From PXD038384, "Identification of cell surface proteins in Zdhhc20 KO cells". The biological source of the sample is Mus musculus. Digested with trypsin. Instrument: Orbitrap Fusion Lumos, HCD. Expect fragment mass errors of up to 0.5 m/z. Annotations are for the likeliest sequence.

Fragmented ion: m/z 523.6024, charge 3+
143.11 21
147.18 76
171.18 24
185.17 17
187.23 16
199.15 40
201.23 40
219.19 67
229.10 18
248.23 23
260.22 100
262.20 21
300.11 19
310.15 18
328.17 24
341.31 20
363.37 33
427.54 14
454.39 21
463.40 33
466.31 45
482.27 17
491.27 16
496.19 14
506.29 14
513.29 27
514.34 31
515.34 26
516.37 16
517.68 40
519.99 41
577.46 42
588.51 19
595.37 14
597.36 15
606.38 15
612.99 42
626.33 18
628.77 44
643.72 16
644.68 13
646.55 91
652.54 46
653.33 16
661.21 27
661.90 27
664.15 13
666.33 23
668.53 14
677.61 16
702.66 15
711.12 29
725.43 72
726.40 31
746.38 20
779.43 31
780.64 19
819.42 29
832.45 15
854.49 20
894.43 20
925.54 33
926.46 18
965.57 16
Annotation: 147.18 -> y1, 260.22 -> y2, 725.43 -> y6, 363.37 -> y6++, 854.49 -> y7, 925.54 -> y8, 463.40 -> y8++, 519.99 -> y9++, 577.46 -> y10++, 612.99 -> y11++, 677.61 -> y12++, 668.53 -> y12-H2O++, 328.17 -> b3-NH3, 626.33 -> b6-H2O, 454.39 -> y8-H2O++ or y4-H2O, 517.68 -> precursor-H2O+++, 726.40 -> y6 isotope, 926.46 -> y8 isotope
Peptide call: QSEADLAEPRPDLK - secure, 99%
PTMs: none | Theoretical neutral mass: 1567.7842 Da | Explained intensity: 37% | Bond coverage: 9 of 13 | Organism: Mus musculus | Residues whose order the peaks leave open: Q1-S2, P9-D12